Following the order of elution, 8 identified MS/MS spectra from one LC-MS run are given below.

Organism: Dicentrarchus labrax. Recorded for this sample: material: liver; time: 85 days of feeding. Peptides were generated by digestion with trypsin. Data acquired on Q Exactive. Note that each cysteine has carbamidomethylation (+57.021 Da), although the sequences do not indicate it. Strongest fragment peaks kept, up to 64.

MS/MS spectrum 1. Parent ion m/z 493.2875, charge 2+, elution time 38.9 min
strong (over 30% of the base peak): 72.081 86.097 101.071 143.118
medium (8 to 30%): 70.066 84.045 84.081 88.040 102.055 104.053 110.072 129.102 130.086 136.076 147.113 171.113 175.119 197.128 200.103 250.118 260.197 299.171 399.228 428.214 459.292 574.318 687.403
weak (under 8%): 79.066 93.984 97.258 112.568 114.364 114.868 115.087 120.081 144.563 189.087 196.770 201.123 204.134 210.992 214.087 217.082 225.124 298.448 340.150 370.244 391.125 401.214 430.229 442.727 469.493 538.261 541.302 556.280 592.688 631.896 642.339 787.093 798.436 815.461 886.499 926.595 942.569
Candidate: VAQLDAQLK
P(correct): 99%
Mass error: +0.1 ppm
Explained intensity: 69%
Source protein: Early endosome antigen 1 (eea1, A0A8C4NWS6)
Protein positions: 626-634
Peak identities: 72.08 imm V; 86.10 imm L/I; 143.12 a(2); 101.07 imm Q; 171.11 b(2); 574.32 y(5); 687.40 y(6); 84.05 imm Q-17; 129.10 y(1)-18; 147.11 y(1); 399.23 y(7)-18^2; 84.08 imm K-17; 130.09 y(1)-17; 428.21 int(AQLD); 200.10 int(AQ); 299.17 b(3); 459.29 y(4); 260.20 y(2); 88.04 imm D; 798.44 y(7)-17; 886.50 y(8); 370.24 y(3)-18; 815.46 y(7)

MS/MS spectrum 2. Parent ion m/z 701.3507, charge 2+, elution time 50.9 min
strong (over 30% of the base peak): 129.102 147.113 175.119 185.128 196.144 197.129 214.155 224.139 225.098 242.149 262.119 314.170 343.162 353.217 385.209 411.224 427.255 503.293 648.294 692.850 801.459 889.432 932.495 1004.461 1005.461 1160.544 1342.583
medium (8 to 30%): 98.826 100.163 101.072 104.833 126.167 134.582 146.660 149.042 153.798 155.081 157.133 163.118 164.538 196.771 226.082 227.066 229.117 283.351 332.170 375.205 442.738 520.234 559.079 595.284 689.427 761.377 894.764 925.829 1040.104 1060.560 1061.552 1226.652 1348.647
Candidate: QLGVDGAIQEESR
P(correct): 99%
Mass error: -1.9 ppm
Explained intensity: 33%
Peak identities: 889.43 y(8); 214.16 a(2); 1160.54 y(11); 1005.46 y(9) 13C; 1004.46 y(9); 648.29 y(5); 385.21 int(LGVD); 343.16 int(VDGA); 242.15 b(2); 224.14 b(2)-18; 175.12 y(1); 761.38 y(6); 101.07 a(1); 520.23 y(4)

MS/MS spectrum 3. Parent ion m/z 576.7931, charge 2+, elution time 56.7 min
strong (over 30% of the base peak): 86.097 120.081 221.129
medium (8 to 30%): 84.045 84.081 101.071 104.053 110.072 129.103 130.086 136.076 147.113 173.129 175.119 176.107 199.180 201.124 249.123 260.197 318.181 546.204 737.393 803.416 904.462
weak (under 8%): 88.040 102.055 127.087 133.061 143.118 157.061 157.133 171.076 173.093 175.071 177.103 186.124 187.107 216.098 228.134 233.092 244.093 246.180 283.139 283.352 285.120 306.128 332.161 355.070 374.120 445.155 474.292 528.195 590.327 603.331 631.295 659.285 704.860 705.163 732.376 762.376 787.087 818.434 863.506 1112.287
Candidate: TFTAEEDIVK
P(correct): 99%
Mass error: +0.5 ppm
Explained intensity: 56%
Source protein: AP-3 complex subunit beta (ap3b1a, A0A8C4IDT9)
Protein positions: 536-545
Peak identities: 221.13 a(2); 86.10 imm L/I; 120.08 imm F; 249.12 b(2); 904.46 y(8); 147.11 y(1); 803.42 y(7); 129.10 y(1)-18; 84.08 imm K-17; 130.09 y(1)-17; 84.05 imm E-18; 374.12 int(EED); 732.38 y(6); 102.06 imm E; 88.04 imm D; 332.16 b(3)-18; 603.33 y(5); 445.16 int(AEED); 173.09 int(TA); 474.29 y(4); 246.18 y(2)

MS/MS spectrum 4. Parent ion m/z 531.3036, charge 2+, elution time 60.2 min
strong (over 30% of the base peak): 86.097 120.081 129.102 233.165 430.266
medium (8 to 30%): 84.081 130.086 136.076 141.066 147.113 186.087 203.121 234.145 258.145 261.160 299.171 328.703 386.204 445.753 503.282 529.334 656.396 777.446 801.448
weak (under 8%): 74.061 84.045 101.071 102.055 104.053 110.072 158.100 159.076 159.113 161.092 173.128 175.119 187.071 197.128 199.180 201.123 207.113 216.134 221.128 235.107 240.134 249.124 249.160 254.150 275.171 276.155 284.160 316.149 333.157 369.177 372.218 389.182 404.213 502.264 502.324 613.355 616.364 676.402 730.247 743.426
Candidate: LFGQIVEQK
P(correct): 99%
Mass error: +0.9 ppm
Explained intensity: 58%
Peak identities: 120.08 imm F; 86.10 imm L/I; 233.17 a(2); 129.10 y(1)-18; 84.08 imm K-17; 147.11 y(1); 130.09 y(1)-17; 801.45 y(7); 258.15 y(2)-17; 261.16 b(2); 386.20 y(3)-18; 503.28 y(4); 186.09 int(GQ); 299.17 int(GQI); 101.07 imm Q; 616.36 y(5); 404.21 y(3); 102.06 imm E; 275.17 y(2); 84.05 imm E-18; 333.16 int(FGQ)

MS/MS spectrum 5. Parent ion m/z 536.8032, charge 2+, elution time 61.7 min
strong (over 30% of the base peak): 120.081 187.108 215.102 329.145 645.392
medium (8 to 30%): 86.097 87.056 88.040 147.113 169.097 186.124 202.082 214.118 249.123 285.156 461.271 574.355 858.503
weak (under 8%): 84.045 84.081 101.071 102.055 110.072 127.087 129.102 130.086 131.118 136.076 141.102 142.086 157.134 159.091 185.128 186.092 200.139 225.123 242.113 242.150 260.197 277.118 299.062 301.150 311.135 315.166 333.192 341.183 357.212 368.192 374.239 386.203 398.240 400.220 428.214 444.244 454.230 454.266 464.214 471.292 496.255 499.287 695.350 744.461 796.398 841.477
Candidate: DVNVAISNIK
P(correct): 99%
Mass error: -0.5 ppm
Explained intensity: 72%
Source protein: Tubulin alpha chain (LOC127378933, A0A8C4IV72)
Protein positions: 332-341
Peak identities: 187.11 a(2); 645.39 y(6); 329.15 b(3); 215.10 b(2); 186.12 int(VN-28); 86.10 imm L/I; 461.27 y(4); 574.36 y(5); 87.06 imm N; 214.12 int(VN); 88.04 a(1); 147.11 y(1); 858.50 y(8); 202.08 int(SN); 285.16 int(NVA); 129.10 y(1)-18; 744.46 y(7); 374.24 y(3); 315.17 int(ISN); 84.08 imm K-17; 386.20 int(AISN); 428.21 b(4); 130.09 y(1)-17; 260.20 y(2); 301.15 a(3); 311.14 b(3)-18; 400.22 a(4); 185.13 int(AI); 357.21 y(3)-17; 444.24 y(4)-17; 841.48 y(8)-17; 157.13 int(AI-28); 398.24 int(NVAI)

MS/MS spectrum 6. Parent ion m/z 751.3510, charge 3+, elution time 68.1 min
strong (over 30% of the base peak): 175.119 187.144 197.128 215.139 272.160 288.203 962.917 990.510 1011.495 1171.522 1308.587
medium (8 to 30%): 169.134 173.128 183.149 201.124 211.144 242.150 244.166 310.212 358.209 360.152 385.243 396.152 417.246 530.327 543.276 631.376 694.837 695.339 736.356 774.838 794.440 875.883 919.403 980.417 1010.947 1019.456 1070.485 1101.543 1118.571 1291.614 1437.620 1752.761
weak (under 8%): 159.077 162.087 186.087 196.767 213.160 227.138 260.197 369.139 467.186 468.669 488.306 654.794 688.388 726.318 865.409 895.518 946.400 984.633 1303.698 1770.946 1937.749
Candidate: LTISSGQQEHCGCYTIELR
P(correct): 99%
Mass error: -2.2 ppm
Explained intensity: 59%
Peak identities: 187.14 a(2); 215.14 b(2); 962.92 y(16)^2; 1171.52 y(9); 288.20 y(2); 1011.50 y(8); 1308.59 y(10); 197.13 b(2)-18; 175.12 y(1); 919.40 y(15)^2; 1437.62 y(11); 631.38 y(5); 417.25 y(3); 1019.46 y(17)^2; 875.88 y(14)^2; 794.44 y(6); 530.33 y(4); 201.12 int(IS); 310.21 b(3)-18; 360.15 int(SSGQ); 173.13 int(IS-28); 1010.95 y(17)-17^2; 774.84 y(12)-17^2; 654.79 y(10)^2; 186.09 int(GQ)

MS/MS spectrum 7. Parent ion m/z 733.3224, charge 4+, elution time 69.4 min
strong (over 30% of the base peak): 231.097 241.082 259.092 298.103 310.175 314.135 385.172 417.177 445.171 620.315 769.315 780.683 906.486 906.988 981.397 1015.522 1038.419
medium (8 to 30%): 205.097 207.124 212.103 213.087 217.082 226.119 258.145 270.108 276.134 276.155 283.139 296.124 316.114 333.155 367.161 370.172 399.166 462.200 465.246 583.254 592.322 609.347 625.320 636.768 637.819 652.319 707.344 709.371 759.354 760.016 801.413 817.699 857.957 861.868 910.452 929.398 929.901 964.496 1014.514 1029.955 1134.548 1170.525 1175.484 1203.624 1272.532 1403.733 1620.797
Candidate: EEGFQPGGASLHSIM[+15.9949]TPHGPDGECFEK
P(correct): 90%
Mass error: -1.4 ppm
Explained intensity: 45%
Source protein: Homogentisate 1,2-dioxygenase (hgd, A0A8C4HIJ2)
Protein positions: 366-392
Peak identities: 241.08 b(2)-18; 1038.42 y(9); 780.68 y(22)^3; 445.17 b(4)-18; 231.10 a(2); 769.32 y(6); 298.10 b(3)-18; 981.40 y(8); 259.09 b(2); 316.11 b(3); 929.90 y(16)^2 13C; 258.15 y(2)-18; 1272.53 y(11); 283.14 int(QPG); 929.40 y(16)^2; 212.10 int(PGG); 1175.48 y(10); 583.25 y(4); 333.16 int(GFQ); 370.17 int(PGGAS); 636.77 y(11)^2; 462.20 int(EGFQ); 270.11 int(GPD); 276.16 y(2); 1170.53 y(22)^2

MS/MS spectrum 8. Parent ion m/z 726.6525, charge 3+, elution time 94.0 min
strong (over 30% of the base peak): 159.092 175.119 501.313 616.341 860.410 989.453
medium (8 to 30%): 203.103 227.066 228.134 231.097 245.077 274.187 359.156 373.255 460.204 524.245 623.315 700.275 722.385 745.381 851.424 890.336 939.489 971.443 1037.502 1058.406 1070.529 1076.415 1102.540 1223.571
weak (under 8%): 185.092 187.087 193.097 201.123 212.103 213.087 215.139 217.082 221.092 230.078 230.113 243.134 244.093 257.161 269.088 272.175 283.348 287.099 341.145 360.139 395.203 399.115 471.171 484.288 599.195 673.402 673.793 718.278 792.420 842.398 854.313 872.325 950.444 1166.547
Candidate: TEQTEEGDWLEDEDQVVR
P(correct): 99%
Mass error: -1.8 ppm
Explained intensity: 73%
Source protein: Dihydropyrimidine dehydrogenase [NADP(+)] (dpydb, A0A8C4DAH5)
Protein positions: 408-425
Peak identities: 989.45 y(8); 159.09 imm W; 860.41 y(7); 175.12 y(1); 501.31 y(4); 616.34 y(5); 274.19 y(2); 971.44 y(8)-18; 745.38 y(6); 231.10 b(2); 1102.54 y(9); 890.34 b(8); 203.10 a(2); 228.13 int(QV); 460.20 b(4); 227.07 int(ED-18); 373.26 y(3); 359.16 b(3); 245.08 int(ED); 1076.42 b(9); 700.28 b(6)-18; 1058.41 b(9)-18; 360.14 int(TEE); 215.14 int(LE-28); 243.13 int(LE); 213.09 b(2)-18; 217.08 int(ED-28); 212.10 int(QT-18); 484.29 y(4)-17; 244.09 int(DQ); 257.16 y(2)-17; 230.11 int(QT); 872.33 b(8)-18; 842.40 y(7)-18; 341.15 b(3)-18